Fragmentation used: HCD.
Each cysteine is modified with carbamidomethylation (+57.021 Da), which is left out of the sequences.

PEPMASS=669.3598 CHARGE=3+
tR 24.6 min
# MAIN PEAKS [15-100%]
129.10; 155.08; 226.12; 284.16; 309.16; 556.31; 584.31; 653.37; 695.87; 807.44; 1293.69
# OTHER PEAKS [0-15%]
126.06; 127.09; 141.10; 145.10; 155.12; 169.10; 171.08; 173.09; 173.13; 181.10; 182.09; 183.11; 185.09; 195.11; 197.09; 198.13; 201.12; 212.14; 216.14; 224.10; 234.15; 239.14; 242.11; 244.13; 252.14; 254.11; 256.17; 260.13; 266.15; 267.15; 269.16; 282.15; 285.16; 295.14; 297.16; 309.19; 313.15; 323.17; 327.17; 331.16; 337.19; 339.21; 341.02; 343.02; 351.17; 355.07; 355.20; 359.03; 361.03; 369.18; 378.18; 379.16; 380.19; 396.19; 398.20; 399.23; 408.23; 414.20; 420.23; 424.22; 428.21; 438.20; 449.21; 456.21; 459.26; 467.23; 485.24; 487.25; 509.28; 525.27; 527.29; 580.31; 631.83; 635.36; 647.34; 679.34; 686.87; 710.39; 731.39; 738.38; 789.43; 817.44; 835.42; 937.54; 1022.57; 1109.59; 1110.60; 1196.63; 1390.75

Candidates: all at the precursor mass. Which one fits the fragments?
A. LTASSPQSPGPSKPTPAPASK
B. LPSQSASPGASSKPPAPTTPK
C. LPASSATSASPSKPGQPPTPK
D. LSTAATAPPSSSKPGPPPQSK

Best fit: D
b and y ion matches: 2 for A, 2 for B, 1 for C and 16 for D.

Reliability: confident, 99%
Peaks accounted for:
m/z 127.09: int(PG-CO)
m/z 129.10: y1-H2O
m/z 141.10: int(AP-CO)
m/z 155.08: int(PG)
m/z 169.10: int(AP)
m/z 173.09: y3-NH3++
m/z 173.13: a2
m/z 183.11: b2-H2O
m/z 185.09: int(PS)
m/z 195.11: int(PP)
m/z 198.13: int(PQ-CO)
m/z 201.12: b2
m/z 216.14: y2-H2O
m/z 226.12: int(PQ)
m/z 234.15: y2
m/z 242.11: int(STA-H2O)
m/z 244.13: int(TAA)
m/z 252.14: int(PGP)
m/z 260.13: int(STA)
m/z 266.15: int(APP)
m/z 282.15: int(PPS)
m/z 284.16: b3-H2O
m/z 295.14: int(PQS-H2O)
m/z 313.15: int(PQS)
m/z 323.17: int(PPQ)
m/z 331.16: int(STAA)
m/z 355.20: b4-H2O
m/z 369.18: int(PPSS)
m/z 420.23: int(PPPQ)
m/z 456.21: int(PPSSS)
m/z 459.26: y4
m/z 487.25: int(PSSSK)
m/z 527.29: b6-H2O
m/z 556.31: y5
m/z 584.31: int(PPSSSK)
m/z 635.36: y6-H2O
m/z 647.34: y13++
m/z 653.37: y6
m/z 686.87: y14-H2O++
m/z 695.87: y14++
m/z 710.39: y7
m/z 731.39: y15++
m/z 789.43: y8-H2O
m/z 807.44: y8
m/z 817.44: y17++
m/z 1022.57: y10
m/z 1109.59: y11
m/z 1196.63: y12
m/z 1293.69: y13
m/z 1390.75: y14